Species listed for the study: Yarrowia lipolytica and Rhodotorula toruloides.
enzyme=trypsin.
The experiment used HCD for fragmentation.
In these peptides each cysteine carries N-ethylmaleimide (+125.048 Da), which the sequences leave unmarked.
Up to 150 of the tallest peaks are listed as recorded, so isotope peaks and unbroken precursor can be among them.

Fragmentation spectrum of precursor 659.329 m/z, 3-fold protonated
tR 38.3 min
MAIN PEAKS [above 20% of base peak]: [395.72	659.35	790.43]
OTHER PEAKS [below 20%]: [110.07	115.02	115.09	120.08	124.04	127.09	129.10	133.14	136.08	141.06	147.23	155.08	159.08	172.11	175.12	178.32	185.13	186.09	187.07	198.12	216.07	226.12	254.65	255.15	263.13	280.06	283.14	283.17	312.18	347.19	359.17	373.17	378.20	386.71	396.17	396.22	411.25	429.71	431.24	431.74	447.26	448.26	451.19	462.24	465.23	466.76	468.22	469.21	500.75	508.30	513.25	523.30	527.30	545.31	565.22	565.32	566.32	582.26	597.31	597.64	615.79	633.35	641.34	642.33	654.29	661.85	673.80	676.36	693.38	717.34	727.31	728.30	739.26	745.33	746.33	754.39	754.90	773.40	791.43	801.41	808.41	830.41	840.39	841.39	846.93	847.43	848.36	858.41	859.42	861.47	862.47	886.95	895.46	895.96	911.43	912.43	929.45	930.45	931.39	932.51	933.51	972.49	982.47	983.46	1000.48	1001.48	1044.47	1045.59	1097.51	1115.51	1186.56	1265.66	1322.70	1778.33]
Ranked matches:
* GEPGQGQGGYLAAPQGPVHR [near certain]
Modifications: none
Calculated mass: 1974.9660 Da
Intensity explained: 50%
Bond coverage: 15 of 19
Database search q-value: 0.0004
Observed mass: 1974.965 Da
Residues whose order the peaks leave open: G1-E2, G4-Q5, G6-Q7, G9-Y10
Peak annotations: 110.07 immonium H | 127.09 int. PG-CO | 136.08 immonium Y | 155.08 int. PG | 159.08 a2 | 175.12 y1 | 185.13 int. LA | 186.09 int. GQ | 187.07 b2 | 198.12 int. PQ-CO | 226.12 int. PQ | 254.65 y4++ | 283.14 int. PGQ | 312.18 y2 | 347.19 y6++ | 395.72 y7++ | 396.22 y7++ isotope | 411.25 y3 | 431.24 y8++ | 431.74 y8++ isotope | 451.19 b5-H2O | 466.76 y9++ | 468.22 int. PGQGQ | 469.21 b5 | 508.30 y4 | 523.30 y10++ | 565.32 y5 | 566.32 y5 isotope | 597.31 y18+++ | 597.64 y18+++ isotope | 633.35 y12++ | 654.29 b7 | 661.85 y13++ | 676.36 y6-NH3 | 693.38 y6 | 754.39 y15++ | 754.90 y15++ isotope | 773.40 y7-NH3 | 790.43 y7 | 791.43 y7 isotope | 846.93 y17++ | 847.43 y17++ isotope | 861.47 y8 | 862.47 y8 isotope | 886.95 y18-NH3++ | 895.46 y18++ | 895.96 y18++ isotope | 931.39 b10 | 932.51 y9 | 933.51 y9 isotope | 1044.47 b11 | 1045.59 y10 | 1097.51 b12-H2O | 1115.51 b12 | 1186.56 b13 | 1265.66 y12 | 1322.70 y13